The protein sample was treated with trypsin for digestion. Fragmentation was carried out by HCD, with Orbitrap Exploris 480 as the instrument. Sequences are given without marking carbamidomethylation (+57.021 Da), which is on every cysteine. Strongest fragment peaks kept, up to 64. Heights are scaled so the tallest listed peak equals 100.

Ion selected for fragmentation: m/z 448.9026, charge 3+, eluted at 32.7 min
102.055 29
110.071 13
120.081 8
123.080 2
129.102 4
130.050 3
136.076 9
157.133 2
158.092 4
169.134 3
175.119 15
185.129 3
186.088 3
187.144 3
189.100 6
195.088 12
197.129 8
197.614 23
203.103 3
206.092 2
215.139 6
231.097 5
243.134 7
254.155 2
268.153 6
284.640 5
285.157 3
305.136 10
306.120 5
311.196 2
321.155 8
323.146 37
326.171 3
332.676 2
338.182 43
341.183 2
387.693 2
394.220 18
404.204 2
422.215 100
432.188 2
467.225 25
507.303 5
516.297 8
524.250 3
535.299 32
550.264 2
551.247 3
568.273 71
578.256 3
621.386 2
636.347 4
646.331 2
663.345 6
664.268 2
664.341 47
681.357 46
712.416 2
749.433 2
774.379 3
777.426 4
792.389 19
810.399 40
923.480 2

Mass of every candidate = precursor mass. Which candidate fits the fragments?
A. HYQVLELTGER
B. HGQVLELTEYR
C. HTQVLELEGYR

(B)

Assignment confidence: 0.99
Matched peaks:
102.055	immonium E
110.071	immonium H
136.076	immonium Y
158.092	y1-NH3
175.119	y1
186.088	GQ internal
187.144	LT-CO internal
195.088	b2
197.129	LT-H2O internal
203.103	TE-CO internal
215.139	LT internal
231.097	TE internal
243.134	LE internal
268.153	b5^2+
284.640	y4^2+
285.157	GQV internal
305.136	b3-H2O
306.120	b3-NH3
321.155	y2-NH3
323.146	b3
332.676	b6^2+
338.182	y2
341.183	y5^2+
394.220	a4
404.204	b4-H2O
422.215	b4
467.225	y3
507.303	a5
535.299	b5
550.264	y4-H2O
551.247	y4-NH3
568.273	y4
636.347	a6
646.331	b6-H2O
663.345	y5-H2O
664.341	b6
681.357	y5
749.433	a7
777.426	b7
792.389	y6-H2O
810.399	y6
923.480	y7